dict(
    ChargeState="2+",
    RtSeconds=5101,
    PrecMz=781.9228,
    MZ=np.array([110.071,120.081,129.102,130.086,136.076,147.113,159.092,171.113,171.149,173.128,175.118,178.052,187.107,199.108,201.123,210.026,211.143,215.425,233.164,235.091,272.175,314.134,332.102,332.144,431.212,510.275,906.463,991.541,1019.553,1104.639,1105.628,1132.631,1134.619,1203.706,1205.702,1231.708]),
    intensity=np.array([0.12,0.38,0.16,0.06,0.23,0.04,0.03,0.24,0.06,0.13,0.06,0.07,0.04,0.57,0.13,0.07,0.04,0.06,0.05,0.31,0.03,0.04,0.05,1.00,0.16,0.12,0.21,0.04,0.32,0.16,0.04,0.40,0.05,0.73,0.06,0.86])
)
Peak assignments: {"y3": 332.144, "b10": 1231.708, "a10": 1203.706, "int. PT": 199.108, "b9": 1132.631, "F immonium": 120.081, "b8": 1019.553, "y2": 235.091, "int. PT-CO": 171.113, "b7": 906.463, "a9": 1104.639, "y4": 431.212, "b8^2": 510.275, "y3-H2O": 314.134}
Candidate: FNRPFLMIIVPTD (90%)
Modifications: none
Elemental formula: C74H115N17O18S
Error: -1.0 ppm
Matched intensity: 77%
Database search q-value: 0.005
Neutral mass: 1561.831 Da

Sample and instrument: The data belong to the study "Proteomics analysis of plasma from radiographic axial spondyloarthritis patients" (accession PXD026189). The sample was taken from Homo sapiens. Digestion of the proteins employed trypsin. Instrument used: Q Exactive HF.